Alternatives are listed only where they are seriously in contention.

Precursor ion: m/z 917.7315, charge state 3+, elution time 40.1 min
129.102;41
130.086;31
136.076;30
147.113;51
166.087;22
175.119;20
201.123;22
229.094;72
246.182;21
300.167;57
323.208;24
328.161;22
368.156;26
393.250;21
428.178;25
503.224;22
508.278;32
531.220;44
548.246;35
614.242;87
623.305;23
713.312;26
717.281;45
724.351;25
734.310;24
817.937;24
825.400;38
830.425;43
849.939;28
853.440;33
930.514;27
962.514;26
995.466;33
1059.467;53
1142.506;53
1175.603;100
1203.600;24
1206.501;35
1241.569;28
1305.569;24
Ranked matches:
- GGNVGYGEPSDQADVVM[Oxidation]SM[Oxidation]TTDDFVK - 99%
Elemental formula: C114H175N29O46S2 | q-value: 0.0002 | Protein's organism: Homo sapiens | Residues whose order the peaks leave open: G1-N3, G5-Y6, G7-E8, P9-V15, S18-M19
Annotated peaks: 129.10 [y1-H2O], 130.09 [y1-NH3], 136.08 [imm(Y)], 147.11 [y1], 229.09 [b3], 246.18 [y2], 300.17 [a4], 328.16 [b4], 368.16 [b5-NH3], 393.25 [y3], 428.18 [PSDQ internal], 508.28 [y4], 531.22 [b6-NH3], 548.25 [b6], 614.24 [PSDQAD internal], 623.31 [y5], 717.28 [b8-NH3], 724.35 [y6], 734.31 [b8], 825.40 [y7], 995.47 [y9-CH4SO], 1059.47 [y9], 1142.51 [y10-CH4SO], 1206.50 [y10], 1241.57 [y11-CH4SO], 1305.57 [y11]

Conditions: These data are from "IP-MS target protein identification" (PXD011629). Conditions of this sample: material: SDS-PAGE gel band of immunoprecipitate; treatment: immunoprecipitation with monoclonal antibody; extract: antibody pull-down, in-gel digest. The digesting enzyme was trypsin. MS/MS fragmentation: HCD.